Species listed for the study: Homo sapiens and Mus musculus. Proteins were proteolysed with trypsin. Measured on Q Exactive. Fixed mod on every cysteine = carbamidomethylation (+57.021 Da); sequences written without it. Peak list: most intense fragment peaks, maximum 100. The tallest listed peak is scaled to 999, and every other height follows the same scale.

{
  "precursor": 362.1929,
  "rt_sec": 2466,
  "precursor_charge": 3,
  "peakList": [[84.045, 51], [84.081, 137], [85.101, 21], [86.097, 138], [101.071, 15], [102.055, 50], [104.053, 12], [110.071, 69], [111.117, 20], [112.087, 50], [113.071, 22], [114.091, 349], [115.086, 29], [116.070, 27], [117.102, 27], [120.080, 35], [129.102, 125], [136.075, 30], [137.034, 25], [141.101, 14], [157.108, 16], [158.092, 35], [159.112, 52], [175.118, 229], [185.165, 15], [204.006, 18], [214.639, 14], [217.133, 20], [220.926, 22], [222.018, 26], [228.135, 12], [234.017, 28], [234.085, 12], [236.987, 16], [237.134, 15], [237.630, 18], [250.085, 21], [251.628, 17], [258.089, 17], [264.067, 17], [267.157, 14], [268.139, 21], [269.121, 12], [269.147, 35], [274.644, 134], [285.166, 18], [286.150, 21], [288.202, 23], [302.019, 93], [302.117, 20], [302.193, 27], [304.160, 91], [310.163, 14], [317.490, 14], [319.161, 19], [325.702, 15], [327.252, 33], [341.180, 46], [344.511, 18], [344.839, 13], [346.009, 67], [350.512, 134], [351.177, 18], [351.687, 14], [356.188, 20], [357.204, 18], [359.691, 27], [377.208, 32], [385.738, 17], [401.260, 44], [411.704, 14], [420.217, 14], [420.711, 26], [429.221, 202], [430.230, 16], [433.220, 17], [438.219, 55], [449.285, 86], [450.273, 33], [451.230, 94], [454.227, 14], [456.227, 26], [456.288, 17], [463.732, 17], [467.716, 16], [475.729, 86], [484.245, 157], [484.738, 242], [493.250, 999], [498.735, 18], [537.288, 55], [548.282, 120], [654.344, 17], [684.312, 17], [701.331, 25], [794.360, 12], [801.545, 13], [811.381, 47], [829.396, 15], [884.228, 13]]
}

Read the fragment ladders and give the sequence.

The 3+ precursor at m/z 362.1929 corresponds to a neutral mass of 1083.557 Da.

y fragments, read from the C-terminus, starting with one water and one proton (19.018):
y1 175.118: +156.100 = R
y2 304.160: +129.042 = E
y3 451.230: +147.070 = F
y4 548.282: +97.052 = P
y5 701.331: +153.049 = H(+15.99)
Spacing between the final y ion and MH+: 383.23 = a stretch of undetermined residues

For the b series, read from the N-terminus and start from a proton (1.007):
b2 228.135: +227.128 = a gap that may be A + R, or L/I + N, or Q + V (this step gives no order)
b ion 537.288: +309.153 = a stretch of undetermined residues

Between the cleavages of b 228.135 and y 701.331, by the precursor mass: 156.11 = R

Together the steps give [gap 227.128]RH[Oxidation]PFER, with each open stretch written as its mass.

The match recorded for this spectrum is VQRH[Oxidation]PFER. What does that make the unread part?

VQ weighs 227.127, for the gap of 227.128.
Calculated mass 1083.557 Da; observed 1083.557 Da.

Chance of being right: 90%
Explained peaks:
y1	175.118
y2	304.160
y3	451.230
y4	548.282
y4(2+)	274.644
y5	701.331
y6(2+)	429.221
y7(2+)	493.250
b2	228.135
b4	537.288
b4(2+)	269.147
y1-H2O	157.108
y1-NH3	158.092
y2-H2O	286.150
y3-H2O	433.220
y5-NH3	684.312
y6-H2O(2+)	420.217
y6-NH3(2+)	420.711
y7-H2O(2+)	484.245
y7-NH3(2+)	484.738
prec-H2O(3+)	356.188
internal QR	285.166
internal RH[Oxidation]	310.163
internal QRH[Oxidation]	438.219
E-H2O immonium	84.045
Q immonium	101.071
E immonium	102.055
H immonium	110.071
R-NH3 immonium	112.087
F immonium	120.080